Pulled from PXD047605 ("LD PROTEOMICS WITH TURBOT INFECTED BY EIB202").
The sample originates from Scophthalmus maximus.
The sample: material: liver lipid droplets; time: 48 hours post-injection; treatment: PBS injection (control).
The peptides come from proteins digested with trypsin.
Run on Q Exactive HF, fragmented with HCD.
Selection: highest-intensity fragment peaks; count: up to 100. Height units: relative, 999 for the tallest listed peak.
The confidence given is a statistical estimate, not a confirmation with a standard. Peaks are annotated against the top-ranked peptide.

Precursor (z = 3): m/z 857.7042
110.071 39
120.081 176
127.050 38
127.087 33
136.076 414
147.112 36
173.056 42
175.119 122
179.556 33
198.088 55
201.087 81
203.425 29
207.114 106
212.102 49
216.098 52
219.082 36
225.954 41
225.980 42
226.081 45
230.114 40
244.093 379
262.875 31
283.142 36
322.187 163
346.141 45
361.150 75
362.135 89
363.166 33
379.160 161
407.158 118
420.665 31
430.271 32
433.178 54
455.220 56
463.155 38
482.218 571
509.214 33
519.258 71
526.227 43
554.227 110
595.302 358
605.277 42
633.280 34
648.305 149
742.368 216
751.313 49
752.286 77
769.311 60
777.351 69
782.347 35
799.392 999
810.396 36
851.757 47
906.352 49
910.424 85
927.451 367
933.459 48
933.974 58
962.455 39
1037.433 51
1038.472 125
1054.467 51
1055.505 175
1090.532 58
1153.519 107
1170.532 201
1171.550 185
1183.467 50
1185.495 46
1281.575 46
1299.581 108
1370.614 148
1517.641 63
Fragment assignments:
175.119  y1
322.187  y2
482.218  y3
595.302  y4
742.368  y5
799.392  y6
927.451  y7
1055.505  y8
1170.532  y9
1299.581  y10
1370.614  y11
1517.641  y12
173.056  b2
244.093  b3
407.158  b4
554.227  b5
769.311  b7
910.424  y7-NH3
1038.472  y8-NH3
1153.519  y9-NH3
1281.575  y10-H2O
226.081  b3-H2O
751.313  b7-H2O
752.286  b7-NH3
1037.433  b10-NH3
1183.467  b11-H2O
216.098  a3
379.160  a4
526.227  a5
201.087  internal AE
219.082  internal M(ox)A
363.166  internal FNT
433.178  internal GDLM(ox)
120.081  imm F
136.076  imm Y
Top hit: GDAYFNTGDLM(ox)AEDQQGFIC(cam)FR
Probability correct: 99%
Error: +2.5 ppm; Bonds covered: 17 of 21; Precursor neutral mass: 2570.091 Da